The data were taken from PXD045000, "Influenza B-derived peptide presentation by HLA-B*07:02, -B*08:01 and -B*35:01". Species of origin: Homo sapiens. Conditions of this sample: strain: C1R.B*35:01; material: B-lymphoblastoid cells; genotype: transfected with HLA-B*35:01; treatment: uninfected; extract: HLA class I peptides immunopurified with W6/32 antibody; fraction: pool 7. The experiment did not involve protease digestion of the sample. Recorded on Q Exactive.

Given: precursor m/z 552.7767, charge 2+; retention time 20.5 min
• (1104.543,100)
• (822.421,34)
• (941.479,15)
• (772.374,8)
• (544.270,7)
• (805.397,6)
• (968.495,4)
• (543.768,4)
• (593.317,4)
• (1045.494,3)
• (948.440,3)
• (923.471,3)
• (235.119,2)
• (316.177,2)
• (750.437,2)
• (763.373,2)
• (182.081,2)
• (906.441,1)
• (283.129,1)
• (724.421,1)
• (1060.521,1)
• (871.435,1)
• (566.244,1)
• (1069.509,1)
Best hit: RPREAPDTY [very strong, 99%]
Formula: C47H73N15O16
Precursor error: +2.6 ppm
Share of listed intensity explained: 76%
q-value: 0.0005
Source protein: NF-kappa-B inhibitor beta (NFKBIB, Q15653)
Organism: Homo sapiens
Observed mass: 1103.539 Da
Residues whose order the peaks leave open: P2-E4, A5-D7
Peaks accounted for:
• (1104.543,100) "p"
• (822.421,34) "b7"
• (941.479,15) "?"
• (772.374,8) "?"
• (544.270,7) "?"
• (805.397,6) "b7-17"
• (968.495,4) "?"
• (543.768,4) "p-18^2+"
• (593.317,4) "b5-17"
• (1045.494,3) "?"
• (948.440,3) "y8"
• (923.471,3) "b8"
• (235.119,2) "?"
• (316.177,2) "?"
• (750.437,2) "?"
• (763.373,2) "?"
• (182.081,2) "y1"
• (906.441,1) "b8-17"
• (283.129,1) "y2"
• (724.421,1) "?"
• (1060.521,1) "?"
• (871.435,1) "?"
• (566.244,1) "y5"
• (1069.509,1) "?"